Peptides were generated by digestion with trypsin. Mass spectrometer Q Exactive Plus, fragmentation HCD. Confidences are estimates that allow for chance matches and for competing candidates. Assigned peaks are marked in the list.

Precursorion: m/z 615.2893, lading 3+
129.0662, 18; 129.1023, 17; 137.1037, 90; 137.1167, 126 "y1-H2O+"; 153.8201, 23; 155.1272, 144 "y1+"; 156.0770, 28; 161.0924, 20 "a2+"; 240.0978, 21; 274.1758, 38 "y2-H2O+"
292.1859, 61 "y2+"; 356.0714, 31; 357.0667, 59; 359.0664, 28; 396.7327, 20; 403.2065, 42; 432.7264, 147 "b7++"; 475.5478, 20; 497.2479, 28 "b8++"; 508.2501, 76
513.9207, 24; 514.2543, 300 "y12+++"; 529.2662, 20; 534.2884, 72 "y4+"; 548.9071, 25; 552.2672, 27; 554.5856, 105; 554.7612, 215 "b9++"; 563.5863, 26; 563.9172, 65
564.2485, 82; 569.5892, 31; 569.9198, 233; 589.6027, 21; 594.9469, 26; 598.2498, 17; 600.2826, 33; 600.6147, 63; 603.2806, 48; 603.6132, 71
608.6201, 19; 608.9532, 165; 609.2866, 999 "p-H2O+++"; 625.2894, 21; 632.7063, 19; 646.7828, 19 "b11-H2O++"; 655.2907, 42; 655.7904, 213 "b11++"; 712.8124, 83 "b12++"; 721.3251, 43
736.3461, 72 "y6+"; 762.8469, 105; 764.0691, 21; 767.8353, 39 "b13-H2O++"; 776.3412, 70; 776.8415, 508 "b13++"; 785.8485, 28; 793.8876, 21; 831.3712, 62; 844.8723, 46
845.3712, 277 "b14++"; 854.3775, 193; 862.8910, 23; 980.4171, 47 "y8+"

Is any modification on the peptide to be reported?
Modified: yes (a heavy SILAC label on R5, a heavy SILAC label on R6 and a heavy SILAC label on K15).

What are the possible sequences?
TSDIR(+10.01)R(+10.01)DEDSDNQHK(+8.01) [99%]